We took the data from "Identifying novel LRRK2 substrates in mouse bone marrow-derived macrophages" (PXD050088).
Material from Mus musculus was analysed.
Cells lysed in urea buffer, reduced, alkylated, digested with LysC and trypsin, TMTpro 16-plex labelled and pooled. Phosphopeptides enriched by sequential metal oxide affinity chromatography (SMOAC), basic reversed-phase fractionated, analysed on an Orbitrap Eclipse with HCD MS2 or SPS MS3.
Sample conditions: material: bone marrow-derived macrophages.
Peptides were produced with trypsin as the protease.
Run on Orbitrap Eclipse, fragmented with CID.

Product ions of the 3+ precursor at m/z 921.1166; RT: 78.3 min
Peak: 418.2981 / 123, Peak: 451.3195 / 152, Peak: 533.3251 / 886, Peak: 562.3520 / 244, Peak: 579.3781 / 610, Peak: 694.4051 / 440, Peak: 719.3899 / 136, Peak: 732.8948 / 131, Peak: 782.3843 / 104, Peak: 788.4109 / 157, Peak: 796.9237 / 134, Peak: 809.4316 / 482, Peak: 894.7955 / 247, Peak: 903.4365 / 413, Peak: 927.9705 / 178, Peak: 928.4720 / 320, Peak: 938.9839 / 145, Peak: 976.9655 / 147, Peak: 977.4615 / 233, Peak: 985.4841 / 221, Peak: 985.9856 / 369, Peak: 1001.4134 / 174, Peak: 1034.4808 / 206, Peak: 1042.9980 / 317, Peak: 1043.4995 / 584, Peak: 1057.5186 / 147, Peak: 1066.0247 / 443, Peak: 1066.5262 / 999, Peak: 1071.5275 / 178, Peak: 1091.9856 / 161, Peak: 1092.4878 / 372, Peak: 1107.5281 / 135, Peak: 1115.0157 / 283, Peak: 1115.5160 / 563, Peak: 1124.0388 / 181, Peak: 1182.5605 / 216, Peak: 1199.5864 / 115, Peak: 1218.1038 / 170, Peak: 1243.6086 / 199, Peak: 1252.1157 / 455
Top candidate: [+304.2071]-LDGES[+79.9663]DK[+304.2071]EQFDDDQK[+304.2071] - 0.99
PTMs: a TMTpro tag on the N-terminus, phosphorylation on S5, a TMTpro tag on K7 and a TMTpro tag on K15
Chemical formula: C96[13C]21H185N22[15N]6O45P
Mass error: -1.2 ppm
Explained intensity: 85%
Bond coverage: 10 of 14
Protein: Calmodulin-regulated spectrin-associated protein 2 (Camsap2, Q8C1B1)
Residues: 1116-1130
Organism: Mus musculus
Neutral mass: 2760.328 Da
Ions assigned:
418.2981,b1
451.3195,y1
533.3251,b2
562.3520,a3
579.3781,y2
694.4051,y3
719.3899,b4
732.8948,b8-H3PO4++
788.4109,b5-H3PO4
796.9237,b9-H3PO4++
809.4316,y4
903.4365,b6-H3PO4
927.9705,b11-H3PO4++
928.4720,b11-H3PO4++ M+1
976.9655,b11++
977.4615,b11++ M+1
985.4841,b12-H3PO4++
985.9856,b12-H3PO4++ M+1
1001.4134,b6
1034.4808,b12++
1042.9980,b13-H3PO4++
1043.4995,b13-H3PO4++ M+1
1066.0247,y13-H3PO4++
1066.5262,y13-H3PO4++ M+1
1071.5275,y6
1091.9856,b13++
1092.4878,b13++ M+1
1115.0157,y13++
1115.5160,y13++ M+1
1182.5605,y7-NH3
1199.5864,y7